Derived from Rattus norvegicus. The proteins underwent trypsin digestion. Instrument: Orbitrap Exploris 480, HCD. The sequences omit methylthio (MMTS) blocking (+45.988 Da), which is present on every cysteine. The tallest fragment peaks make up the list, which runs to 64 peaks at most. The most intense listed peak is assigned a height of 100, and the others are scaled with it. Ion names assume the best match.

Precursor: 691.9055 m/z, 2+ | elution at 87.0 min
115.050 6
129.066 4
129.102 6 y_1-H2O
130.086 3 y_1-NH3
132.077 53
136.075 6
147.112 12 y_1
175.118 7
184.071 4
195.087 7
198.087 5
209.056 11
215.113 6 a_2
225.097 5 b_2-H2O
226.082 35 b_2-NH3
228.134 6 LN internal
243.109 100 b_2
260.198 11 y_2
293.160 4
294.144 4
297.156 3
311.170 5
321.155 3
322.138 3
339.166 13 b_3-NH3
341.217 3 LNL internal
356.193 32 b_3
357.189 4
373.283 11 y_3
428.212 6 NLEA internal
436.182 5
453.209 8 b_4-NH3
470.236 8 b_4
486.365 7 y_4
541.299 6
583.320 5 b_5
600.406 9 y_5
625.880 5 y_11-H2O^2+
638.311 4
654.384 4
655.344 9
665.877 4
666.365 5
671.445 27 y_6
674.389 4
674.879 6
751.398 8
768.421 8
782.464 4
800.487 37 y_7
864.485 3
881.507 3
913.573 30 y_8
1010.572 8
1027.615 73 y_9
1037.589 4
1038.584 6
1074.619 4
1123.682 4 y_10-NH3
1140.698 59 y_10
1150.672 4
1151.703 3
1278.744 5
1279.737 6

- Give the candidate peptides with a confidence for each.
  NQLNLEANILLK
Confidence in the match: 99%
Other contenders: nothing close

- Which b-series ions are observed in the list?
  b2, b3, b4 and b5.

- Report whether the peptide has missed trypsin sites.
  No missed sites.

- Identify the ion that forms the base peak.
  The signal at m/z 243.109 is annotated b_2: the first 2 residues (NQ), charge 1+.

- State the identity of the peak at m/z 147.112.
  The peak at m/z 147.112 comes from y_1, that is, the last residue (K), charge 1+.